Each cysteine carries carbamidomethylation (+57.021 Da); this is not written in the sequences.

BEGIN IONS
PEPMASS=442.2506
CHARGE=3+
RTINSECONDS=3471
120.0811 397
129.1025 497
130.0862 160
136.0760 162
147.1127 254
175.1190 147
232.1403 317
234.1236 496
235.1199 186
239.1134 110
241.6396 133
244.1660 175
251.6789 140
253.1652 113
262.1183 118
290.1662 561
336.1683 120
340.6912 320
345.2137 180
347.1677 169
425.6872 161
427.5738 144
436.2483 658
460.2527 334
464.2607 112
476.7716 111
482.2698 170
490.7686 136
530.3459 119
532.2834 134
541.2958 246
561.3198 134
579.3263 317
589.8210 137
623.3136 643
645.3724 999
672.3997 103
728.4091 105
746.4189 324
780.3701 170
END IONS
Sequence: LRLFDTPHTPK (confident, 99%)
Chemical formula: C61H97N17O16
Calculated monoisotopic mass: 1323.7299 Da
Mass error: +0.0 ppm
Matched intensity: 68%
From protein: Wee1-like protein kinase (WEE1, P30291)
Location: 182-192
Protein's organism: Homo sapiens
Observed mass: 1323.730 Da
Order not fixed by the main ion series: L1-F4
Fragment annotation: 120.08 immonium F, 129.10 y1-H2O, 130.09 y1-NH3, 147.11 y1, 235.12 int. PH, 239.11 int. HT, 241.64 y4²⁺, 244.17 y2, 253.17 b2-NH3, 290.17 y5²⁺, 336.17 int. TPH, 340.69 y6²⁺, 345.21 y3, 436.25 p-H2O³⁺, 464.26 y4-H2O, 482.27 y4, 490.77 b8²⁺, 530.35 b4, 532.28 b9-H2O²⁺, 541.30 b9²⁺, 561.32 y5-H2O, 579.33 y5, 589.82 b10²⁺, 645.37 b5, 728.41 b6-H2O, 746.42 b6

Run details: Sample species: Homo sapiens. Conditions of this sample: material: cultured breast cancer cells; fraction: 01. Digested with trypsin. The fragments were produced by HCD.